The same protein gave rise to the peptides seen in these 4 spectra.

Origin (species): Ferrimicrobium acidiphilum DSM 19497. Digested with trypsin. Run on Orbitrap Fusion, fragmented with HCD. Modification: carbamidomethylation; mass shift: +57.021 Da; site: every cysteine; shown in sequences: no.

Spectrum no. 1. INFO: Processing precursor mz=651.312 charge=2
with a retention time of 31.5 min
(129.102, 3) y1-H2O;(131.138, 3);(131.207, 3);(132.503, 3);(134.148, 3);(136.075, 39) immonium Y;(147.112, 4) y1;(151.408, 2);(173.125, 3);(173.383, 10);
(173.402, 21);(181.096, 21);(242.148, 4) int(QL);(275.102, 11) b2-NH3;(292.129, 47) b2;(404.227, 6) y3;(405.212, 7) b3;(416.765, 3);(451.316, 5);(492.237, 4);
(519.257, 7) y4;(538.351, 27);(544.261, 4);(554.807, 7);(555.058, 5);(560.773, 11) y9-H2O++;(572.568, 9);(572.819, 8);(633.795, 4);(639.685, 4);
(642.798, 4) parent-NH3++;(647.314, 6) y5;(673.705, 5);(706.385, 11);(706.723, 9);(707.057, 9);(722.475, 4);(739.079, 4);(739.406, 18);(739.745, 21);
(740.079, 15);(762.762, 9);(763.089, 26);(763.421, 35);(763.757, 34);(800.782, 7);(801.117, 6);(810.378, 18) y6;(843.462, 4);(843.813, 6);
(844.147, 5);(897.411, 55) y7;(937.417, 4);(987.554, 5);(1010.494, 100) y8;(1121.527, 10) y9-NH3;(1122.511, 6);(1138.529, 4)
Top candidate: YQLSYQDWAK
Probability: 0.99
Other candidates: n/a

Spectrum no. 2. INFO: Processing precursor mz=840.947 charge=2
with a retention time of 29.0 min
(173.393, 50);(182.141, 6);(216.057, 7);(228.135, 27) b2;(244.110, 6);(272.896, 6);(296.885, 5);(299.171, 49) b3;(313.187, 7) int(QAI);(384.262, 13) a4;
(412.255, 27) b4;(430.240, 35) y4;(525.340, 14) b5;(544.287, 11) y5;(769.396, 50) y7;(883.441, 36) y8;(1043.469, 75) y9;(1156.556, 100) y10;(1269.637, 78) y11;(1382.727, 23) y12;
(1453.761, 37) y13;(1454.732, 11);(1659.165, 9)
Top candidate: VQAIILCNPQNPTGR
Probability: 0.99
Other candidates: n/a

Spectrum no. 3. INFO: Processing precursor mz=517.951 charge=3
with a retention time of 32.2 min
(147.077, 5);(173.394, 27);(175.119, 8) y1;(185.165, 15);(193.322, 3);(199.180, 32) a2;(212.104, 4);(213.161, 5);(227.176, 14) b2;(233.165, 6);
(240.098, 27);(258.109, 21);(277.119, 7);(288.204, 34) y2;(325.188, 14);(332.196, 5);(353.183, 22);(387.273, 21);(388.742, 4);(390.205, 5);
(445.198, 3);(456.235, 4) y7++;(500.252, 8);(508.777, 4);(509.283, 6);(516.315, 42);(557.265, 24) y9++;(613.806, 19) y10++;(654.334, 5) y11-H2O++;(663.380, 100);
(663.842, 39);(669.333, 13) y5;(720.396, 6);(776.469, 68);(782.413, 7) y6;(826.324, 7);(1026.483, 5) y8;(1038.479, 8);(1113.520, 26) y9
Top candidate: LIVISDEIHQ[Deamidated]DLR
Probability: 0.95
Other candidates: n/a

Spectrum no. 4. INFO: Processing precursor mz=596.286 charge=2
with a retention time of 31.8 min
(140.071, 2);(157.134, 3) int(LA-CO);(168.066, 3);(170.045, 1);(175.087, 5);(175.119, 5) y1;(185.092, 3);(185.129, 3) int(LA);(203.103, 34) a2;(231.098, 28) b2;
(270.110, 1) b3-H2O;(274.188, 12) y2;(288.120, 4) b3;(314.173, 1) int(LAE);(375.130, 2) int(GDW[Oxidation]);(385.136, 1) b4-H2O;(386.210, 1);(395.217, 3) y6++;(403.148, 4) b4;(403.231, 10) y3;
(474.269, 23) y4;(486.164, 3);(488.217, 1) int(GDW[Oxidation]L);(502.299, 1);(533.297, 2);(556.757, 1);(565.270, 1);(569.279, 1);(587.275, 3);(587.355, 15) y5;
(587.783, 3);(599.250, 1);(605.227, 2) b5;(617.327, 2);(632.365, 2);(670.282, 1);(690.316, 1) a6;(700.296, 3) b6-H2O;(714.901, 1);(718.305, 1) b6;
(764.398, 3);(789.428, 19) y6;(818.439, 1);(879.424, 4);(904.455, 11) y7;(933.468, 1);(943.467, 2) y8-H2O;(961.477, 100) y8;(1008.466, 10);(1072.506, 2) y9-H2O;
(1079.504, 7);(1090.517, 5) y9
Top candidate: TEGDW[Oxidation]LAEVR
Probability: 0.90
Other candidates: n/a

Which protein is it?
cysteine-S-conjugate beta-lyase (patB, A0A0D8FX10).

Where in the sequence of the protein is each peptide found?
YQLSYQDWAK (71-80), VQAIILCNPQNPTGR (163-177), LIVISDEIHQDLR (196-208), TEGDWLAEVR (285-294).

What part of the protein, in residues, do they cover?
48 of 389 residues; coverage 12%.